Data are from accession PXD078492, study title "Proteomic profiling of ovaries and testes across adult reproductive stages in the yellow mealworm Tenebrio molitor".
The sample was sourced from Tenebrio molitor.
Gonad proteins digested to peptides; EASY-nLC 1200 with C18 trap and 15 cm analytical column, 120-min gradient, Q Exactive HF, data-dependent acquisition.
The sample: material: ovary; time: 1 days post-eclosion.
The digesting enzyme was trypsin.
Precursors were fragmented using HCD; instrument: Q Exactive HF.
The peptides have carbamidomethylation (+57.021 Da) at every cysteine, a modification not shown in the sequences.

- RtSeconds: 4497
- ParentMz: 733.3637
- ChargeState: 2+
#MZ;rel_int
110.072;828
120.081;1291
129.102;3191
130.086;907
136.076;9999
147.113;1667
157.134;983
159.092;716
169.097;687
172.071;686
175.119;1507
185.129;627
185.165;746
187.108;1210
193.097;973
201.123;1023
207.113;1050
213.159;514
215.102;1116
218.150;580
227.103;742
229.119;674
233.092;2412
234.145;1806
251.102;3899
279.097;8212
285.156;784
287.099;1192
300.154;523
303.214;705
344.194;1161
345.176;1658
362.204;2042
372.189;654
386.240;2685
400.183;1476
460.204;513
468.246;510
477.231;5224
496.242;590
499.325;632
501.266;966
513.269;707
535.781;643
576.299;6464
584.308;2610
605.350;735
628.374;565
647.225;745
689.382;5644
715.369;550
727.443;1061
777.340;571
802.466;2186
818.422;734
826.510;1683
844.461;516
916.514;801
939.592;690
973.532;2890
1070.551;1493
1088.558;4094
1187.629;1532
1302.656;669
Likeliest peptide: YDVDGNLIVDQSK
Reliability: very high, 99%
Modified residues: none
Monoisotopic mass: 1464.7096 Da
Precursor mass error: +2.2 ppm
Explained intensity: 71%
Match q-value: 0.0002
Assignments: 147.113 -> y1, 234.145 -> y2, 362.204 -> y3, 477.231 -> y4, 576.299 -> y5, 689.382 -> y6, 802.466 -> y7, 916.514 -> y8, 973.532 -> y9, 1088.558 -> y10, 1187.629 -> y11, 1302.656 -> y12, 279.097 -> b2, 777.340 -> b7, 129.102 -> y1-H2O, 130.086 -> y1-NH3, 344.194 -> y3-H2O, 345.176 -> y3-NH3, 460.204 -> y4-NH3, 1070.551 -> y10-H2O, 535.781 -> y10-H2O 2+, 647.225 -> b6-NH3, 251.102 -> a2, 172.071 -> GN internal, 185.165 -> IV-CO internal, 187.108 -> DV-CO internal, 213.159 -> IV internal, 215.102 -> DV internal, 285.156 -> GNL internal, 287.099 -> DGN internal, 400.183 -> DGNL internal, 136.076 -> imm. Y